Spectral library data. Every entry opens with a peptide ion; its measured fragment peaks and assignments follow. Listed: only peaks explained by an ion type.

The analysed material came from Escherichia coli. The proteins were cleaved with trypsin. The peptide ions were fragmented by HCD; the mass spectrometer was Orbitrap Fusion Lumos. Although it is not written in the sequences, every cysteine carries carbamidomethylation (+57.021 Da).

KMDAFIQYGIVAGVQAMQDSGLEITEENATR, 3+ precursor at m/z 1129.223
pic 347.205 / 0.218 y3
pic 461.248 / 0.257 y4
pic 467.232 / 0.216 y8++
pic 590.292 / 0.293 y5
pic 593.278 / 0.277 b5
pic 719.336 / 0.246 y6
pic 781.871 / 0.262 y14++
pic 820.383 / 0.977 y7
pic 834.420 / 0.237 b7
pic 846.946 / 0.586 b16++
pic 933.466 / 0.791 y8
pic 997.488 / 0.253 b8
pic 1062.511 / 1.000 y9
pic 1077.527 / 0.343 b20++
pic 1123.217 / 0.246 prec-H2O+++
pic 1162.581 / 0.260 b22++
pic 1167.589 / 0.361 b10
pic 1175.590 / 0.224 y10
pic 1176.594 / 0.256 y10 iso1
pic 1232.615 / 0.437 y11
pic 1266.664 / 0.521 b11
pic 1319.646 / 0.438 y12
pic 1434.676 / 0.874 y13
pic 1493.785 / 0.307 b14
pic 1764.814 / 0.504 y16
Confidence: very strong, 99%